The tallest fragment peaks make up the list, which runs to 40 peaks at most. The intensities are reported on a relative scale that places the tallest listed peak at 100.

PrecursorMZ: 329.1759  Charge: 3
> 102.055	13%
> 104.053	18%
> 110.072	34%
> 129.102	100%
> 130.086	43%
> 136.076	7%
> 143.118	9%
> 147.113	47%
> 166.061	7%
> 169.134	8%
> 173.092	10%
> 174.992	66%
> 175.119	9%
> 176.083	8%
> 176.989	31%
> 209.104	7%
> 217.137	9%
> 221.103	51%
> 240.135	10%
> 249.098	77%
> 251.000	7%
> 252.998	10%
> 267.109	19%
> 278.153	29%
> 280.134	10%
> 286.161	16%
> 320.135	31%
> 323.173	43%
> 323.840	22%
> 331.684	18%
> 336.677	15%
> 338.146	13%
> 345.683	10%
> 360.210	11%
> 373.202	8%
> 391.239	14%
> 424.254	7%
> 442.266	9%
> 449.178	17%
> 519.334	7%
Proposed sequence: EHAEKLMK
Conf.: confident
PTMs: none | Formula: C42H72N12O13S | Explained intensity: 63% | Cleavages seen: 7 of 7 | Protein match: Ferritin heavy chain (FTH1, P02794) | Species: Homo sapiens | Measured neutral mass: 984.506 Da | Residues the ladder does not order: none
Peaks accounted for: 129.102 -> y1-18; 249.098 -> b2-18; 147.113 -> y1; 323.173 -> precursor-18^3; 130.086 -> y1-17; 110.072 -> imm H; 320.135 -> b3-18; 278.153 -> y2; 267.109 -> b2; 104.053 -> imm M; 449.178 -> b4-18; 286.161 -> y7^3; 391.239 -> y3; 338.146 -> b3; 102.055 -> a1; 360.210 -> y6^2; 345.683 -> b6-18^2; 442.266 -> int. AEKL; 519.334 -> y4; 209.104 -> int. HA

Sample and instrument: Species: Homo sapiens. Proteome characterization of gland-confined prostate tumours and adjacent non-malignant prostate tissue from formalin-fixed paraffin-embedded radical prostatectomy specimens. Each sample was quantified against a spiked-in Super-SILAC standard and fractionated by strong anion exchange; this part holds five samples of six fractions each. Sample conditions: material: prostate tissue, formalin-fixed paraffin-embedded; method: Super-SILAC spike-in standard, SAX fractionation, Q Exactive; extract: whole cell protein extract, FASP digest. Digest: trypsin. MS2 fragmentation method: HCD.